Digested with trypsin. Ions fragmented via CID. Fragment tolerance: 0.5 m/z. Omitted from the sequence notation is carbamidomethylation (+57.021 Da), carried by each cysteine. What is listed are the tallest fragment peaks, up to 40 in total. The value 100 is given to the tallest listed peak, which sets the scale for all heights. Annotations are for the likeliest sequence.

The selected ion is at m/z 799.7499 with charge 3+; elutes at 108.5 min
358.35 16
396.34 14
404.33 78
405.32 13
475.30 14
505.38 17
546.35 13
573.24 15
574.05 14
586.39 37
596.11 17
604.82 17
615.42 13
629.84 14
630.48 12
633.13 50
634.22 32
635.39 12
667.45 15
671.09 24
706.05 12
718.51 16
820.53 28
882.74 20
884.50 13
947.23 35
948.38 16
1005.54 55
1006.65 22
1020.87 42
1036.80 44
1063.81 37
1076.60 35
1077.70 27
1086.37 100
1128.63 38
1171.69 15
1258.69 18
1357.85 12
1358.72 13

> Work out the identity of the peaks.
1086.37 y20++
1005.54 y9
1036.80 y19++
1020.87 b18++
1076.60 y10
947.23 b17++
820.53 y7
1077.70 y10 M+1
1006.65 y9 M+1
882.74 b16++
1258.69 y12-H2O
604.82 b11++
505.38 y5
358.35 y4
667.45 b6
1171.69 y11-H2O
629.84 y17+++ or y12-H2O++

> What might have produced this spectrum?
- ILVGQRPENNSLAGQWEFPGGK (99%)

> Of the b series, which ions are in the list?
b6, b11, b16, b17 and b18.